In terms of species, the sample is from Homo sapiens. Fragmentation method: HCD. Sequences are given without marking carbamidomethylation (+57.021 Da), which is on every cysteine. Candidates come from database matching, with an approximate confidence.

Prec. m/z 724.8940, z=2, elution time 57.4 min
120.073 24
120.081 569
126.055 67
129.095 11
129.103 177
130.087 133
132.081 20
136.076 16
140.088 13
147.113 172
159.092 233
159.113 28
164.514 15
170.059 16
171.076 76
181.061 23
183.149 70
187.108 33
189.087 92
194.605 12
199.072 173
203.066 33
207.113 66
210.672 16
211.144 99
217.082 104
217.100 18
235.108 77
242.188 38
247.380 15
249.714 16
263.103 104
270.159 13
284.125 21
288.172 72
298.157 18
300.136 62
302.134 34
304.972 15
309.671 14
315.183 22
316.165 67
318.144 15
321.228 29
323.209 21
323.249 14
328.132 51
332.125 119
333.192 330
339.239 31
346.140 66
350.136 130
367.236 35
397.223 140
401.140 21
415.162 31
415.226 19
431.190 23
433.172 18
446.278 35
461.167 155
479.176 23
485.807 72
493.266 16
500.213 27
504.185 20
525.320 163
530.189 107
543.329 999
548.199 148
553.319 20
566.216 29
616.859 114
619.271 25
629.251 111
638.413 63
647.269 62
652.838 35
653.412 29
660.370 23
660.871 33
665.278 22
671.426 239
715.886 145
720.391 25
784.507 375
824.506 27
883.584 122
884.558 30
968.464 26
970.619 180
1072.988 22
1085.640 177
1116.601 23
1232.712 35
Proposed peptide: ESFDSVLKPLWK, 99%
Calculated mass: 1447.7711 Da
Precursor mass error: +1.6 ppm
Explained intensity: 82%
Bonds covered: 11 of 11
Taxon: Homo sapiens
Observed mass: 1447.773 Da
Residues whose order the peaks leave open: none
Marked peaks:
120.081  immonium F
129.103  y1-H2O
130.087  y1-NH3
147.113  y1
159.092  immonium W
159.113  internal-SV-CO
183.149  internal-PL-CO
187.108  internal-SV
189.087  a2
199.072  b2-H2O
203.066  internal-DS
207.113  internal-SF-CO
211.144  internal-PL
217.082  b2
217.100  internal-SF-H2O
235.108  internal-SF
242.188  internal-LK
263.103  internal-FD
284.125  internal-DSV-H2O
302.134  internal-DSV
315.183  y2-H2O
316.165  y2-NH3
332.125  internal-SFD-H2O
333.192  y2
339.239  internal-LKP
346.140  b3-H2O
350.136  internal-SFD
397.223  internal-PLW
446.278  y3
461.167  b4-H2O
479.176  b4
485.807  y8²⁺
525.320  y4-H2O
543.329  y4
548.199  b5-H2O
566.216  b5
616.859  y10²⁺
647.269  b6-H2O
660.370  y11²⁺
660.871  y11²⁺ M+1
665.278  b6
671.426  y5
715.886  prec-H2O²⁺
784.507  y6
883.584  y7
970.619  y8
1085.640  y9
1116.601  b10
1232.712  y10